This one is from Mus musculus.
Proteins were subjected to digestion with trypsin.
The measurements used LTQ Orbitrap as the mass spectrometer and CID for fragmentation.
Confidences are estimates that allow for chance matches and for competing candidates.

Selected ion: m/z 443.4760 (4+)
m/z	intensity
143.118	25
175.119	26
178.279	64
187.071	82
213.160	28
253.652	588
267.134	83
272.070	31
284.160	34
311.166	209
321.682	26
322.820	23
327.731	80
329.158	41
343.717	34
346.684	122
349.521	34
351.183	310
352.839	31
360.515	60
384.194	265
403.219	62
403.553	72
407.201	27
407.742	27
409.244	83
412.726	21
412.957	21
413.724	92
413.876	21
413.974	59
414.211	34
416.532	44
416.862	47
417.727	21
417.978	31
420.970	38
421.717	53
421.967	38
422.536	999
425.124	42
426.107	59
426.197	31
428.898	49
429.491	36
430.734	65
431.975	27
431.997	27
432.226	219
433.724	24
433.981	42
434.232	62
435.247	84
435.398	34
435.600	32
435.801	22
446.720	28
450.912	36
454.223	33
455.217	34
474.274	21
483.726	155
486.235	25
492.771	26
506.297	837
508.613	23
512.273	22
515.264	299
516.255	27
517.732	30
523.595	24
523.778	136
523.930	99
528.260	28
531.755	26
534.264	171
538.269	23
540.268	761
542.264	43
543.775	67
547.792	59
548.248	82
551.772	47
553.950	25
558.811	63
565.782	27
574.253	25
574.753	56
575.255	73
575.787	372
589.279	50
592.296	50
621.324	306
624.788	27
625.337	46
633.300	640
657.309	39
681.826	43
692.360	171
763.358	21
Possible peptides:
#1 GLKPM[Oxidation]DHNGLADPYVK | very high, 99%
Calculated mass: 1769.8771 Da
Error: -1.2 ppm
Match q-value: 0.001
Protein match: Double C2-like domain-containing protein beta (Doc2b, P70169)
Protein positions: 152-167
Taxon: Mus musculus
Observed mass: 1769.875 Da
Annotated peaks:
143.118: a2
187.071: internal AD
253.652: y4(2+)
311.166: y5(2+)
322.820: b9(3+)
346.684: y6(2+)
360.515: b10(3+)
384.194: b11(3+)
409.244: y3
422.536: b12(3+)
455.217: b8(2+)
483.726: b9(2+)
506.297: y4
531.755: b10-17(2+)
534.264: y14(3+)
540.268: b10(2+)
542.264: b15(3+)
575.787: b11(2+)
621.324: y5
624.788: b12-17(2+)
633.300: b12(2+)
681.826: b13(2+)
692.360: y6
763.358: b14(2+)